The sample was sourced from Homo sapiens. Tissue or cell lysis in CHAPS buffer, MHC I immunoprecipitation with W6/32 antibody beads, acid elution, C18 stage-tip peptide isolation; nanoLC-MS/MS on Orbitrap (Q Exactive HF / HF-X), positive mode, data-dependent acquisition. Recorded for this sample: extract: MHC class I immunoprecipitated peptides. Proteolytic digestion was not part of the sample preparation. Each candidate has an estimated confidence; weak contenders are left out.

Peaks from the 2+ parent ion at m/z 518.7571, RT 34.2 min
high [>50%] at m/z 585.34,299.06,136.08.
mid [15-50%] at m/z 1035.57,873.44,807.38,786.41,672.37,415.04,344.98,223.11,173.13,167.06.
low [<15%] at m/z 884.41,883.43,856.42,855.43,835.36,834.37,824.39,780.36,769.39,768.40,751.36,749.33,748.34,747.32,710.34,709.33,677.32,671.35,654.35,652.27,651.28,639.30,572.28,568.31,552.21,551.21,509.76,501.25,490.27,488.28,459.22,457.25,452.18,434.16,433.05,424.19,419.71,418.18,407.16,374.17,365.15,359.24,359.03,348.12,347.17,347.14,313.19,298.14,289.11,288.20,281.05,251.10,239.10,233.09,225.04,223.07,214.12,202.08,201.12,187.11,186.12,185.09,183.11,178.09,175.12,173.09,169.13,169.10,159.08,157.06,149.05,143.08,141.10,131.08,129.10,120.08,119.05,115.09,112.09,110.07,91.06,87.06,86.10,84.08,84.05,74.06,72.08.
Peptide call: YSNSPEALR
Reliability: 99%
Modifications: none; Formula: C44H69N13O16; Calculated monoisotopic mass: 1035.4985 Da; Cleavages seen: 8 of 8; Taxon: Homo sapiens; Observed mass: 1035.500 Da
Fragment assignments: 175.12 y1 | 288.20 y2 | 359.24 y3 | 488.28 y4 | 585.34 y5 | 672.37 y6 | 786.41 y7 | 873.44 y8 | 251.10 b2 | 365.15 b3 | 452.18 b4 | 568.31 y5-NH3 | 768.40 y7-H2O | 769.39 y7-NH3 | 855.43 y8-H2O | 856.42 y8-NH3 | 233.09 b2-H2O | 347.14 b3-H2O | 348.12 b3-NH3 | 223.11 a2 | 424.19 a4 | 185.09 internal-SP | 202.08 internal-SN | 289.11 internal-SNS | 298.14 internal-PEA | 84.05 E-H2O immonium | 86.10 L/I immonium | 87.06 N immonium | 112.09 R-NH3 immonium | 136.08 Y immonium